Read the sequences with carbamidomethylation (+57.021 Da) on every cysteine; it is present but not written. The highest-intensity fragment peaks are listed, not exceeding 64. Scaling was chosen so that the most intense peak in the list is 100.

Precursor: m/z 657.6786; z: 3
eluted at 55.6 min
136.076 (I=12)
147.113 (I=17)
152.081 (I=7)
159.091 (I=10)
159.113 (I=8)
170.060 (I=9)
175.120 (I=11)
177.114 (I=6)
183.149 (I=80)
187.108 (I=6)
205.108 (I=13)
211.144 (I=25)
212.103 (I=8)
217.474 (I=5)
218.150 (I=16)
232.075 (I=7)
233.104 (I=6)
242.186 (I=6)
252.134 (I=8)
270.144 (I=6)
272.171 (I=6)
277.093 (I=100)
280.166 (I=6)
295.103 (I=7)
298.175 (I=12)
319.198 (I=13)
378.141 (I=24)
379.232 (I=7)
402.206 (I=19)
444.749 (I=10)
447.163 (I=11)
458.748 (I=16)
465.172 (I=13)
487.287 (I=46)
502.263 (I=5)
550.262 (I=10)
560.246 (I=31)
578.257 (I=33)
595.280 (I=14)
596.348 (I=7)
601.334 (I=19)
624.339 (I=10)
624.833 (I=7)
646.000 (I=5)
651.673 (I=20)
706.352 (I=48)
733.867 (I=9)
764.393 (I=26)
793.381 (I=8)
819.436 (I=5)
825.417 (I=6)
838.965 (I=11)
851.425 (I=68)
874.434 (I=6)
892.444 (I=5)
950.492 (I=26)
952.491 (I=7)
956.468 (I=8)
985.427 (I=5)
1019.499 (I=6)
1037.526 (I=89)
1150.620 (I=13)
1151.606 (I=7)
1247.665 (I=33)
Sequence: (ac)-HDTSLKPISVSYNPATAK
Certainty: 90%
Modified residues: acetylation on the N-terminus | Formula: C87H139N23O29 | Bonds covered: 12 of 17 | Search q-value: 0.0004 | Protein: Carbonic anhydrase 1 (CA1, P00915) | Position in protein: 41-58 | Observed mass: 1970.014 Da
Annotation: 136.076 (imm. Y), 147.113 (y1), 152.081 (a1), 183.149 (int PI-28), 187.108 (y4-17^2), 211.144 (int PI), 212.103 (int NP), 218.150 (y2), 242.186 (int LK), 252.134 (int PAT-18), 270.144 (int PAT), 277.093 (b2-18), 280.166 (int PIS-18), 295.103 (b2), 298.175 (int PIS), 319.198 (y3), 378.141 (b3-18), 402.206 (b7-18^2), 458.748 (b8-18^2), 465.172 (b4-18), 487.287 (y5), 502.263 (b9-18^2), 578.257 (b5-18), 601.334 (y6), 624.339 (y12^2), 651.673 (p-18^3), 706.352 (b6-18), 733.867 (b13-18^2), 764.393 (y7), 838.965 (y16^2), 851.425 (y8), 950.492 (y9), 1037.526 (y10), 1150.620 (y11), 1247.665 (y12)

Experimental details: Organism of origin: Homo sapiens. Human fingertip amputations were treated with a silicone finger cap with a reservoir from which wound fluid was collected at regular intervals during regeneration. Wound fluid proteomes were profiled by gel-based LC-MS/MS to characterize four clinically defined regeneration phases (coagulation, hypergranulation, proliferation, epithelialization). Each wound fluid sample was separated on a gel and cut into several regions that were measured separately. The sample was digested using trypsin. For these measurements the instrument was Q Exactive HF.